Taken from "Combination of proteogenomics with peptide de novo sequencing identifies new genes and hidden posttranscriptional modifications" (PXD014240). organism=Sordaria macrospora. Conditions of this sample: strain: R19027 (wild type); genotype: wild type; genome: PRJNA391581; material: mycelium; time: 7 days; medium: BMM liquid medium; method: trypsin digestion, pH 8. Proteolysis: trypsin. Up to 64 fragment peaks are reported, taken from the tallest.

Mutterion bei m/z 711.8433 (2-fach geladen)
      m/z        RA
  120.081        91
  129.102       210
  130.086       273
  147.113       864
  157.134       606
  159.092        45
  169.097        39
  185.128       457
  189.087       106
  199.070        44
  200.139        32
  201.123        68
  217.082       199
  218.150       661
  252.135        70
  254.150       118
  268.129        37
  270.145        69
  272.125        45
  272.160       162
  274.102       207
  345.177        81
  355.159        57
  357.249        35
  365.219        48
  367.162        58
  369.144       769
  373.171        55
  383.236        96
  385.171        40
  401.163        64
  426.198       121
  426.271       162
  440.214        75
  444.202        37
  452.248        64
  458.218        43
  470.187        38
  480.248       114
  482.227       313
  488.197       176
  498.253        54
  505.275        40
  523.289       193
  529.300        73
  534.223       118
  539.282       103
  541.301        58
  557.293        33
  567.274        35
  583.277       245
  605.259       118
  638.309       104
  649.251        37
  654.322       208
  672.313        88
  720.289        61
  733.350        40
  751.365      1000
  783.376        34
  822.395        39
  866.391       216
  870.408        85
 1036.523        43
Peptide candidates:
1) ALSEGVDPATLC[Trioxidation]AK (confidence 0.90)
Elemental formula: C58H99N15O24S
Intensity explained: 78%
Cleavages seen: 9 of 13
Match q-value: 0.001
Protein match: methionine--tRNA ligase (SMACR_05195, A0A8S8ZUZ7)
Location: 73-86
Protein's organism: Sordaria macrospora
Neutral mass: 1421.672 Da
Residues whose order the peaks leave open: A1-L2, E4-V6, P8-A9
Assigned peaks:
- 129.102: y1-H2O
- 130.086: y1-NH3
- 147.113: y1
- 157.134: a2
- 169.097: int PA
- 185.128: b2
- 189.087: int SE-CO
- 199.070: int SE-H2O
- 200.139: y2-H2O
- 201.123: y2-NH3
- 217.082: int SE
- 218.150: y2
- 252.135: int PAT-H2O
- 254.150: b3-H2O
- 270.145: int PAT
- 272.125: int GVD
- 272.160: b3
- 274.102: int SEG
- 369.144: y3
- 373.171: int SEGV
- 385.171: int DPAT
- 401.163: int EGVD
- 440.214: b5-H2O
- 482.227: y4
- 529.300: a6
- 534.223: int PATLC[Trioxidation]
- 539.282: b6-H2O
- 557.293: b6
- 583.277: y5
- 605.259: int PATLC[Trioxidation]A
- 672.313: b7
- 733.350: y7-H2O
- 751.365: y7
- 822.395: b9-H2O
- 866.391: y8
- 1036.523: b11-H2O